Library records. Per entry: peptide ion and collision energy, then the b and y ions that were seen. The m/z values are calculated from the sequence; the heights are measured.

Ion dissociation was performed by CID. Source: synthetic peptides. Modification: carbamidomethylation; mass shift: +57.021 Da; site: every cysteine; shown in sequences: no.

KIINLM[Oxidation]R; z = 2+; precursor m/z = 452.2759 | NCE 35
```
175.119;7% (y1)
242.186;7% (b2)
322.154;17% (y2)
355.270;9% (b3)
435.238;12% (y3)
549.281;28% (y4)
582.397;3% (b5)
662.365;100% (y5)
729.433;3% (b6)
775.449;60% (y6)
```

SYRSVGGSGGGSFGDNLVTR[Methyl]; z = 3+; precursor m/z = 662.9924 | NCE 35
```
189.135;2% (y1)
290.182;15% (y2)
389.251;29% (y3)
397.693;1% (b8 2+)
407.204;4% (b3)
454.715;4% (b10 2+)
468.251;28% (y8 2+)
483.225;8% (b11 2+)
494.236;2% (b4)
502.335;11% (y4)
511.767;11% (y9 2+)
526.741;28% (b12 2+)
540.278;5% (y10 2+)
568.788;11% (y11 2+)
593.304;8% (b5)
597.299;9% (y12 2+)
600.276;51% (b13 2+)
616.378;17% (y5)
628.786;17% (b14 2+)
640.815;8% (y13 2+)
650.326;5% (b6)
686.300;13% (b15 2+)
697.837;8% (y15 2+)
707.347;3% (b7)
731.405;26% (y6)
743.321;9% (b16 2+)
747.371;2% (y16 2+)
788.426;100% (y7)
790.887;19% (y17 2+)
794.379;8% (b8)
799.863;30% (b17 2+)
849.398;19% (b18 2+)
851.401;9% (b9)
868.937;3% (y18 2+)
899.921;12% (b19 2+)
908.422;10% (b10)
935.495;31% (y8)
965.444;8% (b11)
1022.527;6% (y9)
1052.476;17% (b12)
1079.548;2% (y10)
1136.569;1% (y11)
1199.544;2% (b13)
```

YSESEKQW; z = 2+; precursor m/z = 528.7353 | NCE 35
```
205.097;49% (y1)
251.103;44% (b2)
333.156;9% (y2)
339.166;2% (y5 2+)
362.661;37% (b6 2+)
380.145;9% (b3)
403.688;7% (y6 2+)
426.690;14% (b7 2+)
447.204;5% (y7 2+)
461.251;28% (y3)
467.177;12% (b4)
590.293;23% (y4)
596.220;19% (b5)
677.325;72% (y5)
724.315;16% (b6)
806.368;84% (y6)
852.373;100% (b7)
893.400;23% (y7)
```

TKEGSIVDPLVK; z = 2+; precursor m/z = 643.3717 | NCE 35
```
230.150;9% (b2)
246.181;3% (y2)
359.193;10% (b3)
416.214;2% (b4)
456.318;100% (y4)
503.246;3% (b5)
571.345;8% (y5)
592.848;6% (y11 2+)
616.330;13% (b6)
670.413;13% (y6)
715.398;6% (b7)
783.497;10% (y7)
830.425;80% (b8)
870.529;5% (y8)
927.551;26% (y9)
1040.562;4% (b10)
1056.594;41% (y10)
1139.631;8% (b11)
```

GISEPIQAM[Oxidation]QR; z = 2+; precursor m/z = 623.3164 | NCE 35
```
258.145;3% (b3)
303.178;3% (y2)
387.187;10% (b4)
430.226;50% (y7 2+)
450.213;10% (y3)
484.240;1% (b5)
494.748;9% (y8 2+)
521.250;17% (y4)
538.264;39% (y9 2+)
597.324;7% (b6)
649.309;20% (y5)
725.383;7% (b7)
762.393;4% (y6)
796.420;5% (b8)
859.445;100% (y7)
943.455;3% (b9)
988.488;4% (y8)
1071.514;2% (b10)
1075.520;6% (y9)
```

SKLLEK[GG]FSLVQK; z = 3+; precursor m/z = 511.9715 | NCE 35
```
147.113;2% (y1)
216.134;13% (b2)
275.171;7% (y2)
287.682;2% (y5 2+)
329.218;6% (b3)
361.216;9% (y6 2+)
374.240;27% (y3)
407.245;30% (b6 2+)
442.302;31% (b4)
480.779;40% (b7 2+)
482.285;57% (y7 2+)
487.324;48% (y4)
524.295;12% (b8 2+)
546.806;21% (y8 2+)
571.345;50% (b5)
574.356;100% (y5)
580.837;23% (b9 2+)
603.348;18% (y9 2+)
630.372;23% (b10 2+)
659.890;53% (y10 2+)
694.401;43% (b11 2+)
721.424;38% (y6)
723.938;2% (y11 2+)
813.483;6% (b6)
960.551;3% (b7)
```

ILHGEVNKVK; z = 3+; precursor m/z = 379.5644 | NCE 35
```
147.113;1% (y1)
227.175;7% (b2)
246.181;2% (y2)
294.197;5% (y5 2+)
364.234;4% (b3)
387.229;7% (y7 2+)
455.759;100% (y8 2+)
488.319;5% (y4)
495.790;4% (b9 2+)
512.301;19% (y9 2+)
550.298;3% (b5)
587.388;1% (y5)
773.452;2% (y7)
```

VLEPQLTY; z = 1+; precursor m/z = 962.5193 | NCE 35
```
396.213;1% (y3)
567.314;7% (b5)
621.324;100% (y5)
680.398;41% (b6)
750.367;10% (y6)
781.445;45% (b7)
```